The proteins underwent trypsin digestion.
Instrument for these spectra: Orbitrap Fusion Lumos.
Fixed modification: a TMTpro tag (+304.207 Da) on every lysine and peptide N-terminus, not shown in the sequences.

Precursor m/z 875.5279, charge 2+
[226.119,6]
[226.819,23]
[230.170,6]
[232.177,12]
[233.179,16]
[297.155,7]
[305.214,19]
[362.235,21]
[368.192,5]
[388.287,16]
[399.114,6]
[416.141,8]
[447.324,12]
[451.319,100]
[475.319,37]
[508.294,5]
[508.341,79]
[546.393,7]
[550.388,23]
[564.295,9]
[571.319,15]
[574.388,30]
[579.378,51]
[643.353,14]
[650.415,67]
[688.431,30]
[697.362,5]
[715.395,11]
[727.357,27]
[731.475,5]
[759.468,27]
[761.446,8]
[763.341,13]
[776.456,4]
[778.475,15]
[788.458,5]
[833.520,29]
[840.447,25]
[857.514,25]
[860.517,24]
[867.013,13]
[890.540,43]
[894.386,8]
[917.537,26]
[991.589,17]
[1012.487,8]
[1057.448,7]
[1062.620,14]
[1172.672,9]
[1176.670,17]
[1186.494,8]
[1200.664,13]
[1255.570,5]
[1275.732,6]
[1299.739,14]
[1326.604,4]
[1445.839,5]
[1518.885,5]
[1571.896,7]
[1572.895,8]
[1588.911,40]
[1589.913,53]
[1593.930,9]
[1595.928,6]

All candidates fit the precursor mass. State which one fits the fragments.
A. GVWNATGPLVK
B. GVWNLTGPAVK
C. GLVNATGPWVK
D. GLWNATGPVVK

C, that is, GLVNATGPWVK.

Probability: 99%
Peak labels: 451.319 = y1, 890.540 = y5, 475.319 = b2, 688.431 = b4, 574.388 = b3, 833.520 = y4, 759.468 = b5, 917.537 = b7, 860.517 = b6, 550.388 = y2, 362.235 = b1, 305.214 = intact tag, 991.589 = y6, 1176.670 = y8, 1299.739 = b10, 1062.620 = y7, 1200.664 = b9, 867.013 = parent-NH3++, 447.324 = a2, 1172.672 = a9, 546.393 = a3, 1275.732 = y9, 731.475 = a5